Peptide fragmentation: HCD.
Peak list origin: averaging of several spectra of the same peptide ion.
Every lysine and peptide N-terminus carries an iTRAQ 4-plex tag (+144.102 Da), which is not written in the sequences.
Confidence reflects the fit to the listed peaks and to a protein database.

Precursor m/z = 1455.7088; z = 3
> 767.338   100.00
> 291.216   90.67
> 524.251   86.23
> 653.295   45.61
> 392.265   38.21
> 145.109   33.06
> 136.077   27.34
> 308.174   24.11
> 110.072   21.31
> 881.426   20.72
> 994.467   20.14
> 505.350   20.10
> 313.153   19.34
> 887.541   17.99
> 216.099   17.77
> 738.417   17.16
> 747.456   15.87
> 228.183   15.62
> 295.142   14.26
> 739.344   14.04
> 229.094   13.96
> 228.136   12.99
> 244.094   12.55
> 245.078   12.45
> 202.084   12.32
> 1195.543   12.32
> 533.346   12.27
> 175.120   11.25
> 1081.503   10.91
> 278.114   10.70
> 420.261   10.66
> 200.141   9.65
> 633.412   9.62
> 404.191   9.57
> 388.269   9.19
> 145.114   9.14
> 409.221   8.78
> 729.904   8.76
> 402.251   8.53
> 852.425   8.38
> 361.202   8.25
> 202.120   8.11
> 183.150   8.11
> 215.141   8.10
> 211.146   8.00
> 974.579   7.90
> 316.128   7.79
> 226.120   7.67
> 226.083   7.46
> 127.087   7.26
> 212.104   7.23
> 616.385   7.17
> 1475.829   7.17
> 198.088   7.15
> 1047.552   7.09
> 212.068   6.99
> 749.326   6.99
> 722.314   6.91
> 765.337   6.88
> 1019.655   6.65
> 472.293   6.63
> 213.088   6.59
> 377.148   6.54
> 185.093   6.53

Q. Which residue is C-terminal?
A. Lysine (K).

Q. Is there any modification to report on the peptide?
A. No reportable modification.

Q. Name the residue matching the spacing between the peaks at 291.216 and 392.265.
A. That is a gap of 101.049, so it matches threonine (T) (residue mass 101.048).

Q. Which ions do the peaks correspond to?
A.
m/z 291.216: y1 +K
m/z 392.265: y2 +T
m/z 505.350: y3 +L
m/z 633.412: y4 +Q
m/z 747.456: y5 +N
m/z 1019.655: y6 +K
m/z 1475.829: y10
m/z 738.417: y10++
m/z 1047.552: y15++
m/z 308.174: b1 +Y
m/z 409.221: b2 +T
m/z 524.251: b3 +D
m/z 653.295: b4 +E
m/z 767.338: b5 +N
m/z 994.467: b7 +IN
m/z 1081.503: b8 +S
m/z 1195.543: b9 +N
m/z 616.385: y4-NH3
m/z 729.904: y10-NH3++
m/z 749.326: b5-H2O
m/z 739.344: a5
m/z 198.088: NT-H2O internal
m/z 200.141: NI-CO internal
m/z 202.084: NS internal
m/z 215.141: TL internal
m/z 216.099: NT internal
m/z 226.083: EN-H2O internal
m/z 228.136: NI internal
m/z 229.094: NN internal
m/z 244.094: EN internal
m/z 245.078: DE internal
m/z 278.114: YN internal
m/z 316.128: NSN internal
m/z 377.148: DFN internal
m/z 136.077: immonium Y
m/z 145.109: intact tag

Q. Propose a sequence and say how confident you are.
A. YTDENINSNIDEYNTLIDFNEIDNNNNKNQLTK
P(correct): 99%
Alternatives: -

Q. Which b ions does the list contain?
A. b1, b2, b3, b4, b5, b7, b8 and b9.